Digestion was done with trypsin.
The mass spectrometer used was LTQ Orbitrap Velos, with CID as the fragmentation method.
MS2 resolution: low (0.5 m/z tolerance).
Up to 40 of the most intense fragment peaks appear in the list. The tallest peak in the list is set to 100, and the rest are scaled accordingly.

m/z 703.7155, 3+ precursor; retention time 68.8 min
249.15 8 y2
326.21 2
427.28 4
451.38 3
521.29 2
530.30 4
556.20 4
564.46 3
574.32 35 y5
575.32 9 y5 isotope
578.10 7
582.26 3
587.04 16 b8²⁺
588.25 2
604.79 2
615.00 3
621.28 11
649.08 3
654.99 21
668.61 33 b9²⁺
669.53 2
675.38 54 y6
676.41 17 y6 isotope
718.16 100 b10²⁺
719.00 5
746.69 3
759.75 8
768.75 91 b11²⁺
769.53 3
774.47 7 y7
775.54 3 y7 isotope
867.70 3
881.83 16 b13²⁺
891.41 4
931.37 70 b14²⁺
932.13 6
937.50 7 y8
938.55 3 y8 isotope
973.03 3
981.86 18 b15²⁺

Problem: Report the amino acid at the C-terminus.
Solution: Glutamate, symbol E.

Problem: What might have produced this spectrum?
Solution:
1) (+304.21)-RGPETLTLYVTPEVTE [firm]

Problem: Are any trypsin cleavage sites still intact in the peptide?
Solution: 1 (after R1).

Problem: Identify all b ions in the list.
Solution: b8, b9, b10, b11, b13, b14 and b15.

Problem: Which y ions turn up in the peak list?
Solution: y2, y5, y6, y7 and y8.